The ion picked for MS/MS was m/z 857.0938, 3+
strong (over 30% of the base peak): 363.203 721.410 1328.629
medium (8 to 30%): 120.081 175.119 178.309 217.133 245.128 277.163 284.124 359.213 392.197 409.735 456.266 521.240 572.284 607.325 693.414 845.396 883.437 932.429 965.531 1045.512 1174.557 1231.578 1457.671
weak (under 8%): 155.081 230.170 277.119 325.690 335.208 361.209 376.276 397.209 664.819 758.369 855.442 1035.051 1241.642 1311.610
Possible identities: {"[TMT6plex]-EPPPAPFFEPGELSSWSFYR": "99%"}
Mods: a TMT 6/10/11-plex tag on the N-terminus
Molecular formula: C121[13C]4H170N25[15N]O33
Calculated monoisotopic mass: 2568.2528 Da
Mass error: +2.6 ppm
Source protein: Aquaporin PIP1-3 (PIP1-3, Q08733)
Position in protein: 33-52
Neutral mass: 2568.260 Da
Fragment matches: 120.081 (imm. F), 155.081 (int. PG), 175.119 (y1), 217.133 (int. PF-CO), 230.170 (whole tag), 245.128 (int. PF), 277.119 (int. FE), 284.124 (int. EPG), 359.213 (b1), 363.203 (int. PPPA), 392.197 (int. PFF), 397.209 (int. PGEL), 456.266 (b2), 521.240 (int. PFFE), 572.284 (y4), 607.325 (int. PPPAPF), 664.819 (y11^2), 693.414 (a5), 721.410 (b5), 758.369 (y5), 845.396 (y6), 932.429 (y7), 965.531 (b7), 1045.512 (y8), 1174.557 (y9), 1231.578 (y10), 1241.642 (b9), 1311.610 (y11-NH3), 1328.629 (y11), 1457.671 (y12)

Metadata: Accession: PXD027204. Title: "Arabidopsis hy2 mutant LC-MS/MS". The sample is from Arabidopsis thaliana. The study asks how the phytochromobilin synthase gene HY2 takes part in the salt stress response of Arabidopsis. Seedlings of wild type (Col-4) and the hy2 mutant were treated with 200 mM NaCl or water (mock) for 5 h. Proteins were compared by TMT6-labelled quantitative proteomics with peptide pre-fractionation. Sample details: strain: Col-4; material: seedlings; genotype: wild type; medium: half-strength Murashige and Skoog, 1% sucrose, agar; fraction: 5. The enzyme used for digestion was trypsin. Acquisition details: instrument Orbitrap Fusion Lumos, fragmentation HCD.